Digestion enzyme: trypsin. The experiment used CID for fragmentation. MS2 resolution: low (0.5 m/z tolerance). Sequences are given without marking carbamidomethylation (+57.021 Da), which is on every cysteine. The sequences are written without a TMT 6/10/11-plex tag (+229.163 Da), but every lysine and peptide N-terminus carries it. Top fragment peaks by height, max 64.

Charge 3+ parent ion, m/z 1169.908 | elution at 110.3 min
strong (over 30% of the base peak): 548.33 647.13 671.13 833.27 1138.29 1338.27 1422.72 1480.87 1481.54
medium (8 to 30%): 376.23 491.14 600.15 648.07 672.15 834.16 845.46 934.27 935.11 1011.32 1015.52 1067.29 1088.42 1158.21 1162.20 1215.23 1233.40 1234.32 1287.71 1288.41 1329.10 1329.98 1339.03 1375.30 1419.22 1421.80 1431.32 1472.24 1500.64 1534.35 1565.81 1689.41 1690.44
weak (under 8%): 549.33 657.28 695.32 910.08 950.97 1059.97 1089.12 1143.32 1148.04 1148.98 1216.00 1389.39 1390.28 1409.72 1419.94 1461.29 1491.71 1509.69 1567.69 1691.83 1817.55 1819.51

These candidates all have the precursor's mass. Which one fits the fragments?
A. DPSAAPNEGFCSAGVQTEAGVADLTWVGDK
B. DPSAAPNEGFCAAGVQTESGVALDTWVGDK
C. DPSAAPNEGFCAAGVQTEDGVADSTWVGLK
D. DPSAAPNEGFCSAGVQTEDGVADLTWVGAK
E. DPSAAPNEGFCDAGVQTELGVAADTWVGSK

(A)

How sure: almost certain
Assigned peaks: 376.23 = y1; 491.14 = y2; 548.33 = y3; 549.33 = y3 13C; 600.15 = b4; 647.13 = y4; 648.07 = y4 13C; 671.13 = b5; 672.15 = b5 13C; 695.32 = y11++; 833.27 = y5; 834.16 = y5 13C; 845.46 = b15++; 910.08 = y15++; 934.27 = y6; 935.11 = y6 13C; 1011.32 = b8; 1015.52 = b18-H2O++; 1059.97 = b19++; 1067.29 = y19++; 1088.42 = b20++; 1138.29 = b21++; 1215.23 = b10; 1233.40 = y9; 1234.32 = y9 13C; 1287.71 = b24++; 1329.10 = b25-H2O++; 1338.27 = b25++; 1375.30 = b11; 1389.39 = y11; 1390.28 = y11 13C; 1419.22 = y25++; 1431.32 = b26++; 1480.87 = b27++; 1689.41 = b15; 1817.55 = b16